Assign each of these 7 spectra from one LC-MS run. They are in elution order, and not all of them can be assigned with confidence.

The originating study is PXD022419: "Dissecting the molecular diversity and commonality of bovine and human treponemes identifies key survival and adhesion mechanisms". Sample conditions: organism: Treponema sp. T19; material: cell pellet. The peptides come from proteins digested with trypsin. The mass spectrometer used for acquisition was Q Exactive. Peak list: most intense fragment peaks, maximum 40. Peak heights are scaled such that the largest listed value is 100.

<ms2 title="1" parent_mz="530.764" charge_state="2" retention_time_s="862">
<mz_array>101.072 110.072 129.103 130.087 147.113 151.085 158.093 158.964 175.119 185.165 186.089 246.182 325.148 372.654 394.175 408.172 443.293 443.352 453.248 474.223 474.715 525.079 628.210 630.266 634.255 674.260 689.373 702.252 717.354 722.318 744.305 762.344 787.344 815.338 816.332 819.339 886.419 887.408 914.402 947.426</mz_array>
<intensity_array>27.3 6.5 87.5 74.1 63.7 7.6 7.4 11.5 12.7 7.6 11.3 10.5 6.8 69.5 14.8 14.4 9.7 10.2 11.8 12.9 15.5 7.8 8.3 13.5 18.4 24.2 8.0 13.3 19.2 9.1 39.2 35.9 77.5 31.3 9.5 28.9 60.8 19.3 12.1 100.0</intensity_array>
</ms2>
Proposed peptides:
#1 IGQGHDNAVK and a sodium ion in place of a proton (+21.982 Da), position not fixed by the fragments, 90%
Assigned peaks: 147.11 [y1], 246.18 [y2], 762.34 [y7], 947.43 [y9], 474.22 [y9²⁺], 630.27 [b6], 744.31 [b7], 372.65 [b7²⁺], 815.34 [b8], 408.17 [b8²⁺], 914.40 [b9], 129.10 [y1-H2O], 130.09 [y1-NH3], 787.34 [a8], 158.09 [internal-GQ-CO], 186.09 [internal-GQ], 101.07 [imm Q], 110.07 [imm H]

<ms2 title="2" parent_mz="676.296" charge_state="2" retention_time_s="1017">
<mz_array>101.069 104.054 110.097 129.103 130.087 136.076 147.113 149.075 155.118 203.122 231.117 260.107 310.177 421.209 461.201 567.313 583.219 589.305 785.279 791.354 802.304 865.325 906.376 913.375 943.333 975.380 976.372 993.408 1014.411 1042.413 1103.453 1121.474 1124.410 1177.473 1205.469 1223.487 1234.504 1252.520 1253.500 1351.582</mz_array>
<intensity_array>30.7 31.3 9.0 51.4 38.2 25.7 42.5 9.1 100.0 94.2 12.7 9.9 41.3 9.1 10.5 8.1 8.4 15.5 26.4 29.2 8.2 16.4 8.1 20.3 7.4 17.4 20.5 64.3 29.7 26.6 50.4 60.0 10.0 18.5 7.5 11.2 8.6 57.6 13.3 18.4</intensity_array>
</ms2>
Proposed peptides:
#1 VMQSDSDKEYK with a sodium ion in place of a proton (+21.982 Da) (unlocalised), 90%
Assigned peaks: 147.11 [y1], 310.18 [y2], 567.31 [y4], 906.38 [y7], 993.41 [y8], 1121.47 [y9], 1252.52 [y10], 231.12 [b2], 583.22 [b5], 785.28 [b7], 913.38 [b8], 1042.41 [b9], 1205.47 [b10], 129.10 [y1-H2O], 130.09 [y1-NH3], 421.21 [y3-H2O], 976.37 [y8-NH3], 1103.45 [y9-H2O], 1234.50 [y10-H2O], 203.12 [a2], 1351.58 [parent], 260.11 [internal-MQ], 104.05 [imm M], 136.08 [imm Y]

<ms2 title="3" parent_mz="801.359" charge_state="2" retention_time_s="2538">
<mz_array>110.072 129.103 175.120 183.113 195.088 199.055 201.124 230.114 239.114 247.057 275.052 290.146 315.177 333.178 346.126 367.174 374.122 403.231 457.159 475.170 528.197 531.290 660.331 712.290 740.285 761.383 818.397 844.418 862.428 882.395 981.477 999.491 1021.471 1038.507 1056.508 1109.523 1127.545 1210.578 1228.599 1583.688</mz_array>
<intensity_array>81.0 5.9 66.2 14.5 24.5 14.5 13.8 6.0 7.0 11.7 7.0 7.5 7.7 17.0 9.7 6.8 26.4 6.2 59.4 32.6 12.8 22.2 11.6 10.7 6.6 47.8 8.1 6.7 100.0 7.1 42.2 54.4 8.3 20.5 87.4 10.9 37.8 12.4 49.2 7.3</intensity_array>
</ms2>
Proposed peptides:
#1 C[+39.9949]MVTAGHTTEQLDR, 75%
#2 something unlisted, 25%
Assigned peaks: 175.12 [y1], 290.15 [y2], 403.23 [y3], 531.29 [y4], 660.33 [y5], 761.38 [y6], 862.43 [y7], 999.49 [y8], 1056.51 [y9], 1127.55 [y10], 1228.60 [y11], 275.05 [b2], 374.12 [b3], 475.17 [b4], 740.29 [b7], 844.42 [y7-H2O], 981.48 [y8-H2O], 1038.51 [y9-H2O], 1109.52 [y10-H2O], 1210.58 [y11-H2O], 457.16 [b4-H2O], 528.20 [b5-H2O], 247.06 [a2], 346.13 [a3], 712.29 [a7], 183.11 [internal-VT-H2O], 195.09 [internal-GH], 201.12 [internal-VT], 230.11 [internal-TAG], 239.11 [internal-HT], 367.17 [internal-TAGH], 110.07 [imm H]

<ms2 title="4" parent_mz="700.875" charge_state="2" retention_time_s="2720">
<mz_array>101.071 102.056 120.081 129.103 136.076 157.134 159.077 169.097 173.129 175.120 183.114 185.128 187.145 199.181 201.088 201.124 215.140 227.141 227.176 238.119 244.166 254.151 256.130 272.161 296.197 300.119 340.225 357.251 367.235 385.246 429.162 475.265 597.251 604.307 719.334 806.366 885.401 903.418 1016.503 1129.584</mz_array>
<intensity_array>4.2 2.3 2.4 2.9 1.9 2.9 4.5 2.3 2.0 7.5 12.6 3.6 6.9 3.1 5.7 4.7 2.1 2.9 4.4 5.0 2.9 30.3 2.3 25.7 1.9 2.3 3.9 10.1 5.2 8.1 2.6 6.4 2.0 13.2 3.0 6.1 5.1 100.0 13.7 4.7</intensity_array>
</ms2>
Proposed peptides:
#1 LSALLPSDESVNR, 75%
#2 something unlisted, 25%
Assigned peaks: 175.12 [y1], 475.27 [y4], 604.31 [y5], 719.33 [y6], 806.37 [y7], 903.42 [y8], 1016.50 [y9], 1129.58 [y10], 201.12 [b2], 272.16 [b3], 385.25 [b4], 885.40 [y8-H2O], 183.11 [b2-H2O], 254.15 [b3-H2O], 367.24 [b4-H2O], 173.13 [a2], 244.17 [a3], 357.25 [a4], 157.13 [internal-AL-CO], 159.08 [internal-SA], 185.13 [internal-AL], 199.18 [internal-LL-CO], 227.18 [internal-LL], 300.12 [internal-PSD], 429.16 [internal-PSDE], 102.06 [imm E]

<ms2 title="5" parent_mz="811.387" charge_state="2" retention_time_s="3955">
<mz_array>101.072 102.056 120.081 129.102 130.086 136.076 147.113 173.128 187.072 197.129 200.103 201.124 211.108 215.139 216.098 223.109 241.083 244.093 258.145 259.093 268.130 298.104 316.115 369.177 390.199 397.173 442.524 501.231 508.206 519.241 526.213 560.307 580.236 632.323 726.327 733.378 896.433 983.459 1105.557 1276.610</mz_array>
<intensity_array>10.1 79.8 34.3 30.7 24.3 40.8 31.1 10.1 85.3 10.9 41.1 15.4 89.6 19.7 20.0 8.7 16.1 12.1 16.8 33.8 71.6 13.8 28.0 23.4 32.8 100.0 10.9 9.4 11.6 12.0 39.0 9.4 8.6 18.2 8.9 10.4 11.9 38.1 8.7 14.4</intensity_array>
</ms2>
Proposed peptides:
#1 IN[-17.0265]GEELSYTLENEK, 75%
#2 something unlisted, 25%
Assigned peaks: 147.11 [y1], 390.20 [y3], 519.24 [y4], 632.32 [y5], 733.38 [y6], 896.43 [y7], 983.46 [y8], 211.11 [b2], 268.13 [b3], 397.17 [b4], 526.21 [b5], 726.33 [b7], 129.10 [y1-H2O], 130.09 [y1-NH3], 258.15 [y2-H2O], 501.23 [y4-H2O], 508.21 [b5-H2O], 369.18 [a4], 173.13 [internal-LS-CO], 187.07 [internal-GE], 197.13 [internal-TL-H2O], 201.12 [internal-LS], 215.14 [internal-TL], 216.10 [internal-EN-CO], 241.08 [internal-EE-H2O], 244.09 [internal-EN], 259.09 [internal-EE], 298.10 [internal-GEE-H2O], 316.12 [internal-GEE], 102.06 [imm E], 136.08 [imm Y]

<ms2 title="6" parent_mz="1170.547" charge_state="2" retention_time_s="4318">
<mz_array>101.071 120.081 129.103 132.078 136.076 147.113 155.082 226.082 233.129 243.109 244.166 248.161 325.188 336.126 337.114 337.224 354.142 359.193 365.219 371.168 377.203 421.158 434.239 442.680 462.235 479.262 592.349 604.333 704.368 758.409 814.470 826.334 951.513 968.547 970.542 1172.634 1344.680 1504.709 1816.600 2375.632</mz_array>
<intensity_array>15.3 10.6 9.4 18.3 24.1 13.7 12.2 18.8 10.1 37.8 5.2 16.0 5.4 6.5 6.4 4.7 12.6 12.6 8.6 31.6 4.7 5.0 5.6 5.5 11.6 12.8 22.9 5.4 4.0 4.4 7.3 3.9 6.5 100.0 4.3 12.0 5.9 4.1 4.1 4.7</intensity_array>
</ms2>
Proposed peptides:
#1 NQQFNWHGDFVFQSEKEAK as its M+1 isotope, 35%
#2 NQQFN[+0.9840]WHGDFVFQSEKEAK, 20%
#3 NQQFNWHGDFVFQ[+0.9840]SEKEAK, 5%
#4 something unlisted, 40%
Either deamidation, or the instrument picked a heavier isotope.
Assigned peaks for the leading candidate: 147.11 [y1], 604.33 [y5], 243.11 [b2], 371.17 [b3], 129.10 [y1-H2O], 1504.71 [y13-NH3], 226.08 [b2-NH3], 354.14 [b3-NH3], 462.24 [internal-VFQS], 101.07 [imm Q], 120.08 [imm F]

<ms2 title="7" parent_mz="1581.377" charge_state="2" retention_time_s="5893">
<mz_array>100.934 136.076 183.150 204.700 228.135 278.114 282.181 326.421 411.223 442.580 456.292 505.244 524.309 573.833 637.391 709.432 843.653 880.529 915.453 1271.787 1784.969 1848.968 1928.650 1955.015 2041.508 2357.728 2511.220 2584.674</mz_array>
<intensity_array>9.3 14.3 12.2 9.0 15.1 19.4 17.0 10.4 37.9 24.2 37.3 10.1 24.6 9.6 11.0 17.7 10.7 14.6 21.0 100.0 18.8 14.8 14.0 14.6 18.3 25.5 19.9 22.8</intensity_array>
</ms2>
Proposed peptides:
#1 YNLNPIAEIIGIGQGGVDPLVM[+15.9949]GLGPVPAIR as its M+2 isotope, 60%
#2 something unlisted, 40%
Assigned peaks: 456.29 [y4], 709.43 [y7], 1848.97 [y19], 278.11 [b2], 505.24 [b4], 915.45 [b8], 1271.79 [y13-CH4SO], 228.14 [internal-GIG], 282.18 [internal-PIA], 411.22 [internal-PIAE], 524.31 [internal-PIAEI], 637.39 [internal-PIAEII], 136.08 [imm Y]